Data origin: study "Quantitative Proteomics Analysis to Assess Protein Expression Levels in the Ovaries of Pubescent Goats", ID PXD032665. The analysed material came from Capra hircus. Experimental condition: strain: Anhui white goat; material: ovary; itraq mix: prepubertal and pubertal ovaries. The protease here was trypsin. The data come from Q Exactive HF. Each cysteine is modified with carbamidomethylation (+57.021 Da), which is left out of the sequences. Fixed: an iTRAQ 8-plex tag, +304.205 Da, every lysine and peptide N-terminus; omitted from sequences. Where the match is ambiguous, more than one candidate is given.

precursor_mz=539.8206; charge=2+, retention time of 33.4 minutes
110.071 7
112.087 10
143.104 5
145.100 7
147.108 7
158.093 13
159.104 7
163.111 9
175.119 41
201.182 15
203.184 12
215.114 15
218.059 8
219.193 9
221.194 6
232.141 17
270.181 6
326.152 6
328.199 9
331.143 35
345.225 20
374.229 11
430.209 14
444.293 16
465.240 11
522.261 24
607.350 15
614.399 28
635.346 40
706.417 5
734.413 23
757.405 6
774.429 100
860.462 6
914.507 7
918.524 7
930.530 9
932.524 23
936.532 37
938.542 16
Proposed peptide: CGLVIGR
Reliability: 0.95
Monoisotopic mass: 1077.6272 Da; Error: -0.5 ppm; Intensity explained: 43%; Bonds covered: 6 of 6; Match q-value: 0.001; Precursor neutral mass: 1077.627 Da; Stretches of unproven order: none
Ion assignments: 112.087 is imm(R-NH3) | 158.093 is y1-NH3 | 175.119 is y1 | 215.114 is y2-NH3 | 232.141 is y2 | 270.181 is int(GLV) | 328.199 is y3-NH3 | 345.225 is y3 | 444.293 is y4 | 465.240 is b1 | 522.261 is b2 | 607.350 is a3 | 614.399 is y6 | 635.346 is b3 | 734.413 is b4